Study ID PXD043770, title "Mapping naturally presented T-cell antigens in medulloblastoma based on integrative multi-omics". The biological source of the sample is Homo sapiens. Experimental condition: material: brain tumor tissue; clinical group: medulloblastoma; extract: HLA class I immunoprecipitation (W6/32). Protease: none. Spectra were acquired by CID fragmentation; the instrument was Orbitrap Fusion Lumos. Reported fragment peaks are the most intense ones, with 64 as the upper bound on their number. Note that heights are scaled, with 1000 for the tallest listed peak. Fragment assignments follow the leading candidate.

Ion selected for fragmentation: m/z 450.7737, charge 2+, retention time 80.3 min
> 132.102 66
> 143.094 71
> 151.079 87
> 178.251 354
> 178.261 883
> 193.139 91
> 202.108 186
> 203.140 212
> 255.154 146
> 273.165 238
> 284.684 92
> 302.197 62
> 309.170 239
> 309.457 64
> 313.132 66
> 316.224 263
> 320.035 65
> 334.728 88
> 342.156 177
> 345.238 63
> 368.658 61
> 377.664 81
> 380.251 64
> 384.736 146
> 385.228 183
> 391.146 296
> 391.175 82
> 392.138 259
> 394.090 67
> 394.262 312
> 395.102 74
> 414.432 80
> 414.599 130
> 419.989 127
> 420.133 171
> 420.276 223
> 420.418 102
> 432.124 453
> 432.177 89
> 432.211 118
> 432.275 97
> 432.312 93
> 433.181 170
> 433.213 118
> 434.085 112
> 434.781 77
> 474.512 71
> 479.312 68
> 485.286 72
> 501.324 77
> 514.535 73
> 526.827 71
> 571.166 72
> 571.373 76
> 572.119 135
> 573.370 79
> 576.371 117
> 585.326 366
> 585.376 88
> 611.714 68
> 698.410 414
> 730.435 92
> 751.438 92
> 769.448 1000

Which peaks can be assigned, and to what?
y(1) (132.102) | y(2) (203.140) | y(3) (316.224) | y(7) (730.435) | b(6) (585.326) | b(7) (698.410) | b(8) (769.448) | b(8)-H2O (751.438)

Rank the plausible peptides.
AVVDSILAI (98%)

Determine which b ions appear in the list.
b6, b7 and b8.